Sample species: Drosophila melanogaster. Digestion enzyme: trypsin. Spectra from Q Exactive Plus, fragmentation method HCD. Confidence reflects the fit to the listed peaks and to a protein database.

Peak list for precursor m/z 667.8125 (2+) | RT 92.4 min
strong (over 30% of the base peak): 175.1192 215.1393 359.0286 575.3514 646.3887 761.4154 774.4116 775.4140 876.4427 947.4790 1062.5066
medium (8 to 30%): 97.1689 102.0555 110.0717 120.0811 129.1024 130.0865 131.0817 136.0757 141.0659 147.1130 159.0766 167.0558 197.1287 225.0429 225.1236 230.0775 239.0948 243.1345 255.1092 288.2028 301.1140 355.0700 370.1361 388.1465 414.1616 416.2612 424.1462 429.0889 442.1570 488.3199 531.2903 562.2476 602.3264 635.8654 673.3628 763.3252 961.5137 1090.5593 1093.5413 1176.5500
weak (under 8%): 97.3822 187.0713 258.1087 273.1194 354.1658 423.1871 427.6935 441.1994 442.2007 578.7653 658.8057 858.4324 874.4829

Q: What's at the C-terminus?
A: R, arginine.

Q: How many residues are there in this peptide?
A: Residue count: 13.

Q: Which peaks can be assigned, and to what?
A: 175.1192 y1; 288.2028 y2; 488.3199 y4; 575.3514 y5; 646.3887 y6; 761.4154 y7; 876.4427 y8; 947.4790 y9; 1062.5066 y10; 1176.5500 y11; 159.0766 b2; 273.1194 b3; 388.1465 b4; 858.4324 y8-H2O; 141.0659 b2-H2O; 255.1092 b3-H2O; 370.1361 b4-H2O; 442.1570 b5-NH3; 131.0817 a2; 658.8057 p-H2O++; 187.0713 internal DA; 230.0775 internal ND; 301.1140 internal NDA

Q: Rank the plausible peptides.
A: GTNDADDASSLLR, 99%
Apparently also in the isolation window: EIESVTAADIQR, 2+, precursor 666.34. Ions: 243.1345 b2; 416.2612 y3; 531.2903 y4; 602.3264 y5; 673.3628 y6; 774.4116 y7